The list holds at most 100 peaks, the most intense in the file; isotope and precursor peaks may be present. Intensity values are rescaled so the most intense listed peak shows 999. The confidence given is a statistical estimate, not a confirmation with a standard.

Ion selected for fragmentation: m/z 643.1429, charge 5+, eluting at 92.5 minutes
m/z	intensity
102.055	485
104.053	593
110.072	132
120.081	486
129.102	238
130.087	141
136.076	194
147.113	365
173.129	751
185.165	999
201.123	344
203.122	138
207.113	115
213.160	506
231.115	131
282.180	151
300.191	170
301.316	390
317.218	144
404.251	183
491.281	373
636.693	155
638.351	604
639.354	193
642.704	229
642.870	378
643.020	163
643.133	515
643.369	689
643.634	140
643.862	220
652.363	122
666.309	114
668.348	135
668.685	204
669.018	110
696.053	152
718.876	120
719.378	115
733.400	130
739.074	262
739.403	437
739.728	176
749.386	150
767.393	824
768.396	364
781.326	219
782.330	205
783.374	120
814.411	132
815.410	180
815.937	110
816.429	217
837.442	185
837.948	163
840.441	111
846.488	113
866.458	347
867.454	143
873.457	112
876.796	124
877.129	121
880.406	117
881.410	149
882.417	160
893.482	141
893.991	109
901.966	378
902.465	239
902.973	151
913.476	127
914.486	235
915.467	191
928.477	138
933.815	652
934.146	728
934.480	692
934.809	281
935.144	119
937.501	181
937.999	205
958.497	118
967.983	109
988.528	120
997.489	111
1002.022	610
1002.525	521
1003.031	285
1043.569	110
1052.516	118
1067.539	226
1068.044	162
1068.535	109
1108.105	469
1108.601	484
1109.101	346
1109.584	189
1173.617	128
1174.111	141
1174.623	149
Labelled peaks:
147.113	y1 +K
317.218	y3 +GL
404.251	y4 +S
491.281	y5 +S
638.351	y6 +F
767.393	y7 +E
866.458	y8 +V
997.489	y9 +M
933.815	y26+++
213.160	b2 +VL
300.191	b3 +S
1043.569	b20++
696.053	b20+++
1108.105	b21++ +E
739.074	b21+++
1173.617	b22++ +M
129.102	y1-H2O
130.087	y1-NH3
749.386	y7-H2O
282.180	b3-H2O
185.165	a2
173.129	int(LS-CO)
201.123	int(LS)
203.122	int(MV-CO)
231.115	int(MV)
102.055	Imm-E
104.053	Imm-M
110.072	Imm-H
120.081	Imm-F
639.354	y6 13C
739.403	b21+++ 13C
768.396	y7 13C
867.454	y8 13C
934.146	y26+++ 13C
934.480	y26+++ 13C2
934.809	y26+++ 13C3
1108.601	b21++ 13C
1109.101	b21++ 13C2
1174.111	b22++ 13C
Peptide matches:
  VLSIGDGIARVHGLRNVQAEEMVEFSSGLK 90%
Modified residues: none
Formula: C139H231N41O44S
Monoisotopic mass: 3210.6819 Da
Precursor mass error: -1.2 ppm
Share of listed intensity explained: 54%
Bond coverage: 12 of 29
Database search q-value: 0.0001
From protein: ATP synthase F(1) complex subunit alpha, mitochondrial (Atp5f1a, Q03265)
Species: Mus musculus
Residues the ladder does not order: V1-L2, G5-E20, G28-L29
Another precursor seems to contribute: YSHVDLVVMVDGFEGEK, 3+, precursor 641.98. Ions: y6 666.309, b7 814.411, y8 880.406, b8 913.476

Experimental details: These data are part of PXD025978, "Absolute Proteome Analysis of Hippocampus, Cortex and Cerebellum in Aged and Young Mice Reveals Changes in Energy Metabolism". The sample was taken from Mus musculus. Conditions of this sample: strain: C57BL/10J; extract: SDS lysate, MED FASP LysC and trypsin digest. Enzyme: trypsin. Data were collected with HCD fragmentation on Q Exactive HF.